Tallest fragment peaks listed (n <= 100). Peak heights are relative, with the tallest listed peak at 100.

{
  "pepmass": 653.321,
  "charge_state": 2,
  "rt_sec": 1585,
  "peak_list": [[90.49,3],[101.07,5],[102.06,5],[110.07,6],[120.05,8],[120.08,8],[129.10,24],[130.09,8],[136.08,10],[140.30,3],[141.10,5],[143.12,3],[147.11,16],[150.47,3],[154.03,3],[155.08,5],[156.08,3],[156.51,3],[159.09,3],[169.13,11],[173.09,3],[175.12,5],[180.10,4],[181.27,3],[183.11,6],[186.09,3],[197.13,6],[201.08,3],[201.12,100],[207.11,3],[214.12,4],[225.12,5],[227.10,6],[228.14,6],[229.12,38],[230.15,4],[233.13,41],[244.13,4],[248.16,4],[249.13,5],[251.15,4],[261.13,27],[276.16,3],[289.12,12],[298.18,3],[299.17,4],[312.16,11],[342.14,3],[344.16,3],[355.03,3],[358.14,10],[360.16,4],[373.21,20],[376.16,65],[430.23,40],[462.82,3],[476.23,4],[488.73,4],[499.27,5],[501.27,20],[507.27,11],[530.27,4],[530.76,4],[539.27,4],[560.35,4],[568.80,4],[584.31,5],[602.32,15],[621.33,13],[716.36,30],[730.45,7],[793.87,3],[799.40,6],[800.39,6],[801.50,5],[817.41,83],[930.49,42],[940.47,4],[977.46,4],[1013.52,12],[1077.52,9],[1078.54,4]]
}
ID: DIM(+15.99)ITNTAGPEK (prob. 99%)
Molecular formula: C54H92N14O21S
Monoisotopic mass: 1304.6282 Da
Matched intensity: 74%
Bonds covered: 10 of 11
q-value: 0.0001
Observed mass: 1304.627 Da
Order not fixed by the main ion series: D1-I2
Matched peaks: 147.11 = y1, 276.16 = y2, 373.21 = y3, 430.23 = y4, 501.27 = y5, 602.32 = y6, 716.36 = y7, 817.41 = y8, 930.49 = y9, 1077.52 = y10, 539.27 = y10^2+, 229.12 = b2, 376.16 = b3, 129.10 = y1-H2O, 130.09 = y1-NH3, 584.31 = y6-H2O, 799.40 = y8-H2O, 507.27 = y10-CH4SO^2+, 530.27 = y10-H2O^2+, 312.16 = b3-CH4SO, 358.14 = b3-H2O, 201.12 = a2, 621.33 = prec-CH4SO^2+, 155.08 = int(GP), 173.09 = int(TA), 227.10 = int(PE), 233.13 = int(IM(+15.99)-CO), 261.13 = int(IM(+15.99)), 344.16 = int(NTAG), 102.06 = imm E, 800.39 = y8-H2O M+1

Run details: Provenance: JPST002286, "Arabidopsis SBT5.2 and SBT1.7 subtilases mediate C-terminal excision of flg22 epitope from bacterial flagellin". Conditions of this sample: organism: Arabidopsis thaliana; strain: Columbia; material: submerged culture medium; genotype: wild type; medium: B5 liquid medium with 1% sucrose; extract: Lys-C/trypsin digest. Protease for the digest: trypsin. Acquisition: HCD on Q Exactive.